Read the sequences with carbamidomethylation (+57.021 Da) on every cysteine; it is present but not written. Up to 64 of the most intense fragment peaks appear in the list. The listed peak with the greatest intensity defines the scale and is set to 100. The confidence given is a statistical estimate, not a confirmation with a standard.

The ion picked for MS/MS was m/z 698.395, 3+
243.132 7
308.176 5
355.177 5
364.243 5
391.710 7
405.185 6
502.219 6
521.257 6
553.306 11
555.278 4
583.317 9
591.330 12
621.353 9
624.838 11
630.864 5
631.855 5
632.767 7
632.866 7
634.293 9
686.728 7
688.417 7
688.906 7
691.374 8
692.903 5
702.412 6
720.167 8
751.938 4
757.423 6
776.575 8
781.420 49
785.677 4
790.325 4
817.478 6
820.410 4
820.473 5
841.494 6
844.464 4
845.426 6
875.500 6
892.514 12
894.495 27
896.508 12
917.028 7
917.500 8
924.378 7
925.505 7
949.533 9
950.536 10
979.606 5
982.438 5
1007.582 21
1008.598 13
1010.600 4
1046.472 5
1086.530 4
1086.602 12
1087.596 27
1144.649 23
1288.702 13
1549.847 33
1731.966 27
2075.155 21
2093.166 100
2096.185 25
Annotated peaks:
553.31,b5
591.33,y11-H2O 2+
781.42,b7
875.50,y8-NH3
892.51,y8
894.50,b8
925.51,b17 2+
949.53,y9
950.54,y9 M+1
1007.58,b9
1086.60,y10
1144.65,b10
1288.70,b12
1731.97,b16-NH3
2093.17,prec
Candidate peptides: {"[Delta:H(2)C(2)]-LRGEALDLLHGSLFLSTPK": "30%"}
Observed mass: 2092.163 Da

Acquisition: The sample material stems from Mus musculus. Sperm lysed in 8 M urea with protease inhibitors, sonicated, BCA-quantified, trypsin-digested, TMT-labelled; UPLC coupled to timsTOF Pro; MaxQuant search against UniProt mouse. Sample conditions: material: sperm from caudal epididymis; time: 8 weeks old; multiplexed genotypes: Tmem232 knockout and wild type. The digesting enzyme was trypsin. Instrument = timsTOF Pro. Peaks come from MaxQuant's processed lists, in which most multiply charged fragments are given as 1+.